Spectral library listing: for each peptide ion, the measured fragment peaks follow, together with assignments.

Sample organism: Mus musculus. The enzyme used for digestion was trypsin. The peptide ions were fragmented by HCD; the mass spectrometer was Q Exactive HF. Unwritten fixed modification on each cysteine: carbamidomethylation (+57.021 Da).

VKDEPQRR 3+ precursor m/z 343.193
129.103;100
278.669;71 <y4^2+>
175.119;48 <y1>
400.704;41 <y6^2+>
464.752;40 <y7^2+>
539.306;35 <y4-NH3>
334.186;29 <y5-H2O^2+>
270.156;16 <y4-NH3^2+>
400.231;15
226.119;13 <internal PQ>
217.082;13 <internal DE-CO>
442.253;12 <y3-NH3>
556.332;12 <y4>
314.194;9 <y2-NH3>
783.376;9 <y6-NH3>
425.226;9
209.092;8 <internal EP-H2O>
496.300;8
382.220;8 <internal PQR>
112.087;8 <immonium R-NH3>
644.301;7
511.263;7 <internal EPQR>
181.097;7
181.061;6
668.348;6 <y5-NH3>
456.239;6 <y7-NH3^2+>
529.274;6
399.246;6
337.151;5 <internal EPQ-H2O>
245.077;5 <internal DE>
157.109;4 <y1-H2O>
392.190;4 <y6-NH3^2+>
227.103;4 <internal EP>
740.367;4
383.204;4
754.386;4
772.396;4
514.310;4
244.129;4 <internal KD>
626.291;4
199.072;4
158.093;3 <y1-NH3>
355.162;3 <internal EPQ>
340.198;3
304.495;3
116.071;3
325.672;3
522.278;3
115.087;3
373.172;3 <internal KDE>
625.341;3
493.252;3
268.141;3
261.643;3
455.747;2 <y7-H2O^2+>
459.279;2 <y3>
365.193;2
195.113;2
331.220;2 <y2>
199.108;2 <internal EP-CO>
685.376;2 <y5>
401.168;2
113.071;2
758.379;2
Certainty: 99%